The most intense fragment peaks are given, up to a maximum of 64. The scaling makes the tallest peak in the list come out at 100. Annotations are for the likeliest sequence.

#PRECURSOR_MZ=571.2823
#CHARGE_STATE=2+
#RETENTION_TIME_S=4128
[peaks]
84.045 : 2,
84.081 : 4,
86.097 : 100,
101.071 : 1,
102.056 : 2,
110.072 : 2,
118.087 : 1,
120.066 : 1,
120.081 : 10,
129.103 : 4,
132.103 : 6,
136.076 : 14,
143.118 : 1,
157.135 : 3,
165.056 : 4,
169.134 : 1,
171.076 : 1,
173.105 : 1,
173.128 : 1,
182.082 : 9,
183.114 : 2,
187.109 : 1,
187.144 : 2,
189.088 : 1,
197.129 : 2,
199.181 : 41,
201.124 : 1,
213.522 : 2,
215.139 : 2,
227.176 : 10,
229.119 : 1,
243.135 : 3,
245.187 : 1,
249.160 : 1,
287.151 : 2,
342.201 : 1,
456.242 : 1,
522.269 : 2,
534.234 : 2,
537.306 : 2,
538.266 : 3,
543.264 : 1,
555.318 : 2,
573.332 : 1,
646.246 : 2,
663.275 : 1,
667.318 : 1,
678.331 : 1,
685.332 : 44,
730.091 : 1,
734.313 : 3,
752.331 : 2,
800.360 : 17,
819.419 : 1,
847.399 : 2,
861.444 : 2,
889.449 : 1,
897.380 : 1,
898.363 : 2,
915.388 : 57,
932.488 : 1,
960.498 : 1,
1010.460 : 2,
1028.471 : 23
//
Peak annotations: 182.082 y1 +Y, 538.266 y4 +REA, 685.332 y5 +F, 800.360 y6 +D, 915.388 y7 +D, 1028.471 y8 +L, 227.176 b2 +IL, 342.201 b3 +D, 889.449 b7, 667.318 y5-H2O, 897.380 y7-H2O, 898.363 y7-NH3, 1010.460 y8-H2O, 199.181 a2, 861.444 a7, 201.124 int(LD-CO), 229.119 int(LD), 534.234 int(DDFR), 84.045 immonium E-H2O, 86.097 immonium L/I, 102.056 immonium E, 120.081 immonium F, 136.076 immonium Y
Top candidate: ILDDFREAY (very strong, 99%)
Mass error: +4.3 ppm
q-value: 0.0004
Measured neutral mass: 1140.550 Da

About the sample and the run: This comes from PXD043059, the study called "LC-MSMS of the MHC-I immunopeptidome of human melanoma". Sample from Homo sapiens. Proteolytic digestion was not part of the sample preparation. MS instrument: orbitrap.